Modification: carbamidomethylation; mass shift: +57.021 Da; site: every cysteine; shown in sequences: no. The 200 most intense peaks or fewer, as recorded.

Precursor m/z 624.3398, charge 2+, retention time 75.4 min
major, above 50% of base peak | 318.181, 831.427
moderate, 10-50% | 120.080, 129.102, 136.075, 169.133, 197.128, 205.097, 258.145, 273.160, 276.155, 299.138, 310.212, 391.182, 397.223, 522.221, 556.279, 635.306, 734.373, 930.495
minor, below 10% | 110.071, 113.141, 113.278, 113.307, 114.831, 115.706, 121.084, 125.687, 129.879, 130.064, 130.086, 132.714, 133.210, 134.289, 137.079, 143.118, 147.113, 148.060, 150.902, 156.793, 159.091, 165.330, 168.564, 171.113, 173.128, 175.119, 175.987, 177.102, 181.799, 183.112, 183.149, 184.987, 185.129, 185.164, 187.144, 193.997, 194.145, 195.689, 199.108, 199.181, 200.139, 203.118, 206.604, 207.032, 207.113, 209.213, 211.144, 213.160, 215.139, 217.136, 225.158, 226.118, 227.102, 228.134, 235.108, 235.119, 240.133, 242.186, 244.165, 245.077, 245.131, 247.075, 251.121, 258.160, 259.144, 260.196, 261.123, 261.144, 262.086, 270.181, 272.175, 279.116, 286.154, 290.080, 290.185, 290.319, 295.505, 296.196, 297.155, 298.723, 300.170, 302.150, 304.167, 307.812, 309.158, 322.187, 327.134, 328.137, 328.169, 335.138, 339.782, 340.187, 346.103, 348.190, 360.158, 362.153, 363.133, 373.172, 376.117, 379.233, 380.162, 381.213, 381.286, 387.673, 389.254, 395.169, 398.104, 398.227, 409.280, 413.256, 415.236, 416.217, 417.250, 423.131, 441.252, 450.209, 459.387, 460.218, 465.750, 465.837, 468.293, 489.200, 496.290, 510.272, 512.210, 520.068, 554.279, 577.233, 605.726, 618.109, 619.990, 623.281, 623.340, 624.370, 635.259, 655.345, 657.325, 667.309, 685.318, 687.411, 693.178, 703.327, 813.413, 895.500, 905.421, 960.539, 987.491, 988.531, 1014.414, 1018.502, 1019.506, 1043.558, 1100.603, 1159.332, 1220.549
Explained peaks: 831.43 y7 | 318.18 b3 | 635.31 y5 | 205.10 b2 | 522.22 y4 | 120.08 immonium F | 197.13 VP internal | 310.21 IVP internal | 556.28 PVLMD internal | 391.18 y3 | 169.13 VP-CO internal | 276.16 y2 | 930.50 y8 | 129.10 y1-H2O | 734.37 y6 | 258.15 y2-H2O | 416.22 y7²⁺ | 147.11 y1 | 441.25 PVLM internal | 185.16 IV-CO internal | 389.25 a4 | 360.16 LMD internal | 177.10 a2 | 130.09 y1-NH3 | 813.41 y7-H2O | 290.19 a3 | 1100.60 y10 | 685.32 PVLMDE internal | 213.16 IV internal | 496.29 b5-H2O | 143.12 GI-CO internal | 296.20 VPV internal | 300.17 b3-H2O | 489.20 LMDE internal | 376.12 MDE internal | 409.28 IVPV internal | 417.25 b4 | 171.11 GI internal | 270.18 GIV internal | 245.13 LM internal | 247.08 MD internal | 245.08 DE internal | 121.08 immonium F M+1 | 465.75 y8²⁺ | 217.14 LM-CO internal | 373.17 y3-H2O
Candidate peptides:
- FGIVPVLMDEK: 99%
PTMs: none
Formula: C58H94N12O16S
Monoisotopic mass: 1246.6631 Da
Error: +1.5 ppm
Share of listed intensity explained: 63%
Backbone bonds with an ion: 10 of 10
Protein: Acetyl-coenzyme A synthetase 2-like, mitochondrial (ACSS1, Q9NUB1)

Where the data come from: Derived from Homo sapiens. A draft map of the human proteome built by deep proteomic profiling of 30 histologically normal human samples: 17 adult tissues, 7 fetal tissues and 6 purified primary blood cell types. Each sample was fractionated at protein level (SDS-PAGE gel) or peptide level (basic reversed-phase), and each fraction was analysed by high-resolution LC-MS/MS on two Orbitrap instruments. The sample: clinical group: histologically normal; time: adult; material: B cells; extract: basic reversed-phase peptide fractionation; method: basic reversed-phase fractionation, LTQ Orbitrap Elite; fraction: 01. These are HCD spectra.